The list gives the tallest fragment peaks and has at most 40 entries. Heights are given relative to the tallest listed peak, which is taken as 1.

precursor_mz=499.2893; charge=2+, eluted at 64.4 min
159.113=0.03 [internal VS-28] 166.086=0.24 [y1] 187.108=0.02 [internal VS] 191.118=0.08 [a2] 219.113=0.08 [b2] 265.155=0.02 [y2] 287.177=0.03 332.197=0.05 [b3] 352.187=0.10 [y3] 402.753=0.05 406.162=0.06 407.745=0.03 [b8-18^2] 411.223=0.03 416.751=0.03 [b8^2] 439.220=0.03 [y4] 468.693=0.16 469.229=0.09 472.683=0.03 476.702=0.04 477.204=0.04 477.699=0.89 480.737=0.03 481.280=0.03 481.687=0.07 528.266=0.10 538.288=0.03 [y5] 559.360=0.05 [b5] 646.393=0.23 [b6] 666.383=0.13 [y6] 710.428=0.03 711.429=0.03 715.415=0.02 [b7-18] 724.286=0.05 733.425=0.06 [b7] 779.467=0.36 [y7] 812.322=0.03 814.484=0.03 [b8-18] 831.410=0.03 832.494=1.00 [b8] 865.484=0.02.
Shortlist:
  AFLKVSSVF: almost certain, 99%
Error: -0.4 ppm
Bond coverage: 7 of 8
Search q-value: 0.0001
Source protein: Ran GTPase-activating protein 1 (RANGAP1, P46060)
Protein positions: 472-480
Species: Homo sapiens
Precursor neutral mass: 996.564 Da
Order not shown by the fragments: A1-F2

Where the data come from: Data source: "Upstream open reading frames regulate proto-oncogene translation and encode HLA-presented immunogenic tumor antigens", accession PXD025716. The specimen is from Homo sapiens. Take into account that no protease digestion was applied to these peptides. The method of fragmentation was CID.